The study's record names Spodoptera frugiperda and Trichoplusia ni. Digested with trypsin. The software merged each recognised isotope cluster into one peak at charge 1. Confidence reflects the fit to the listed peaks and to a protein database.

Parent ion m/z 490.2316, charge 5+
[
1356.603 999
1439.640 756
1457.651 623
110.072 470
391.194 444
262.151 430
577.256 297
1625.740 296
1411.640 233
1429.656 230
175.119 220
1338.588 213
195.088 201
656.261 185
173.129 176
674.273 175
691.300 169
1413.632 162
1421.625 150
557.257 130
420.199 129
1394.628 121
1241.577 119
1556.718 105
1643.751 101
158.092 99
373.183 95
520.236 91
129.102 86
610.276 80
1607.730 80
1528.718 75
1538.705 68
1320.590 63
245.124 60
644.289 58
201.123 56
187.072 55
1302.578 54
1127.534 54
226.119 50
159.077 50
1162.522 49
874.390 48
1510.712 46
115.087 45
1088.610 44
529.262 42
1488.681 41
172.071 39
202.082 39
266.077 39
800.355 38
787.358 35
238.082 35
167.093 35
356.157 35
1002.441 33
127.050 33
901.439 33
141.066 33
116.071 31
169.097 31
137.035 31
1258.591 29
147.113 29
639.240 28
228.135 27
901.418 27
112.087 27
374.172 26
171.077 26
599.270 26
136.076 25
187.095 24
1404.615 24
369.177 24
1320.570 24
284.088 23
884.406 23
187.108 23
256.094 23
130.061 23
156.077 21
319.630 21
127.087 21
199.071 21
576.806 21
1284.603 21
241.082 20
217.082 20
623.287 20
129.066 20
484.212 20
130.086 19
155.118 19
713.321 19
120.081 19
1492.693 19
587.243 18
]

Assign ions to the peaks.
y(1) +R 175.119, y(2) +S 262.151, y(3) +E 391.194, y(4) +E 520.236, y(5) +G 577.256, y(6) +N 691.300, b(2) +HG 195.088, b(4) +PQ 420.199, b(5) +H 557.257, b(6) +S 644.289, b(8) +TR 901.439, b(10) +PE 1127.534, b(11) +N 1241.577, b(12) +D 1356.603, b(13) +T 1457.651, b(14) +V 1556.718, b(15) +S 1643.751, y(1)-NH3 158.092, y(2)-NH3 245.124, y(3)-H2O 373.183, y(3)-H2O^2 187.095, y(6)-NH3 674.273, y(7)-NH3 787.358, y(8)-NH3 874.390, b(8)-NH3 884.406, b(12)-H2O 1338.588, b(13)-H2O 1439.640, b(14)-H2O 1538.705, b(15)-H2O 1625.740, a(2) 167.093, a(5) 529.262, a(13) 1429.656, a(14) 1528.718, internal GE-CO 159.077, internal VS-H2O 169.097, internal NG 172.071, internal TV-CO 173.129, internal GE 187.072, internal VS 187.108, internal DT-H2O 199.071, internal TV 201.123, internal DT 217.082, internal PQ 226.119, internal LN 228.135, immonium H 110.072, immonium R-NH3 112.087

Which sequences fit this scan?
HGPQHSTRPENDTVSLNGEESR, very strong, 99%